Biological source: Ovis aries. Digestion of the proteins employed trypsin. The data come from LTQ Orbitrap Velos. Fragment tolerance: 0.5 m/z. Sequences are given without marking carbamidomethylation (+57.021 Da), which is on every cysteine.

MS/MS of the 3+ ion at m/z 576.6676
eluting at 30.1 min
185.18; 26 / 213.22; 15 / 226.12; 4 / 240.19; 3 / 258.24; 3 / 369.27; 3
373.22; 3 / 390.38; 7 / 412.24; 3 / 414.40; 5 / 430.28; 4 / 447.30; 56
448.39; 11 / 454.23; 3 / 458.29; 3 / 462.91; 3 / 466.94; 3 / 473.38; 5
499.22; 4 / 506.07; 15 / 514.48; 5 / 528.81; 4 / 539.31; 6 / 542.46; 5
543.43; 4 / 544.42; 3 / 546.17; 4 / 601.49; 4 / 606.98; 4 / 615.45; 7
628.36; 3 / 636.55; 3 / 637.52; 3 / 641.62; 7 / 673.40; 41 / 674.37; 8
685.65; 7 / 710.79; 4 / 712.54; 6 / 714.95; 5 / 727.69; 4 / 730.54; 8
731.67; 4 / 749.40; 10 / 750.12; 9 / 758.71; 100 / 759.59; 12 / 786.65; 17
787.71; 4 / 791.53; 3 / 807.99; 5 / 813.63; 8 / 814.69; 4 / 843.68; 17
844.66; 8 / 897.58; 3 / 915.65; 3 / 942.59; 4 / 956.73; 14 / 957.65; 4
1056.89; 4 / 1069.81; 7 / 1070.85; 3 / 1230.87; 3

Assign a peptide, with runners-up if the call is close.
LVSAKGEKELLIGNEK [confident]

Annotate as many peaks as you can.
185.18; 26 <a2> / 213.22; 15 <b2> / 226.12; 4 <?> / 240.19; 3 <?> / 258.24; 3 <y2-H2O> / 369.27; 3 <?>
373.22; 3 <?> / 390.38; 7 <y3> / 412.24; 3 <?> / 414.40; 5 <?> / 430.28; 4 <y4-NH3> / 447.30; 56 <y4>
448.39; 11 <y4 isotope> / 454.23; 3 <?> / 458.29; 3 <y8^2> / 462.91; 3 <?> / 466.94; 3 <?> / 473.38; 5 <?>
499.22; 4 <?> / 506.07; 15 <y14^3> / 514.48; 5 <?> / 528.81; 4 <?> / 539.31; 6 <?> / 542.46; 5 <y5-H2O>
543.43; 4 <?> / 544.42; 3 <?> / 546.17; 4 <?> / 601.49; 4 <?> / 606.98; 4 <?> / 615.45; 7 <y11^2>
628.36; 3 <?> / 636.55; 3 <?> / 637.52; 3 <?> / 641.62; 7 <b12^2> / 673.40; 41 <y6> / 674.37; 8 <y6 isotope>
685.65; 7 <b7> / 710.79; 4 <?> / 712.54; 6 <?> / 714.95; 5 <y13^2> / 727.69; 4 <?> / 730.54; 8 <?>
731.67; 4 <?> / 749.40; 10 <y14-H2O^2> / 750.12; 9 <?> / 758.71; 100 <y14^2> / 759.59; 12 <?> / 786.65; 17 <y7>
787.71; 4 <y7 isotope> / 791.53; 3 <?> / 807.99; 5 <?> / 813.63; 8 <b8> / 814.69; 4 <b8 isotope> / 843.68; 17 <?>
844.66; 8 <?> / 897.58; 3 <?> / 915.65; 3 <y8> / 942.59; 4 <b9> / 956.73; 14 <?> / 957.65; 4 <?>
1056.89; 4 <?> / 1069.81; 7 <?> / 1070.85; 3 <?> / 1230.87; 3 <?>